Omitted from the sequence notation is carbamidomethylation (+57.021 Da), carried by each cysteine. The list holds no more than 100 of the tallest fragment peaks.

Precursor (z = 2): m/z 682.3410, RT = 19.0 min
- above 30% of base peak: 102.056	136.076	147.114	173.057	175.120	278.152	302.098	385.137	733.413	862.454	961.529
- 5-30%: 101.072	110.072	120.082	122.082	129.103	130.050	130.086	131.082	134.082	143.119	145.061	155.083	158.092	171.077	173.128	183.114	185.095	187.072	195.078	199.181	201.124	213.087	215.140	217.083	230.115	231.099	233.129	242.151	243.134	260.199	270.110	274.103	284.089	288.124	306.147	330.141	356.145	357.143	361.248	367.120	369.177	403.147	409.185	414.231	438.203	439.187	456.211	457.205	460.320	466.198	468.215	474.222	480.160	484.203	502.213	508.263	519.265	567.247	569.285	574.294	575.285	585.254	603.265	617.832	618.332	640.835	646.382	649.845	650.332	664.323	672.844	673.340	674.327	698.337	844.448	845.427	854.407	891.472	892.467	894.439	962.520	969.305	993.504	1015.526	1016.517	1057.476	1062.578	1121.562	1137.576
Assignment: DGETVESGEVTIK
Chance of being right: 0.99
Formula: C56H94N14O25; Calculated monoisotopic mass: 1362.6515 Da; Intensity explained: 44%; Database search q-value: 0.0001; Taxon: Homo sapiens; Measured neutral mass: 1362.667 Da
Peak identities:
102.056,imm(E)
129.103,y1-H2O
130.086,y1-NH3
145.061,a2
147.114,y1
173.057,b2
260.199,y2
274.103,a3
284.089,b3-H2O
302.098,b3
361.248,y3
385.137,b4-H2O
403.147,b4
460.320,y4
474.222,a5
484.203,b5-H2O
502.213,b5
646.382,y6
673.340,parent-H2O++
733.413,y7
844.448,y8-H2O
845.427,y8-NH3
862.454,y8
961.529,y9
1062.578,y10

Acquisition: Material from Homo sapiens was analysed. Conditions of this sample: material: kidney biopsy, formalin-fixed paraffin-embedded; clinical group: focal segmental glomerulosclerosis (children). enzyme=trypsin. Tandem mass spectra were obtained on Q Exactive HF by means of HCD fragmentation.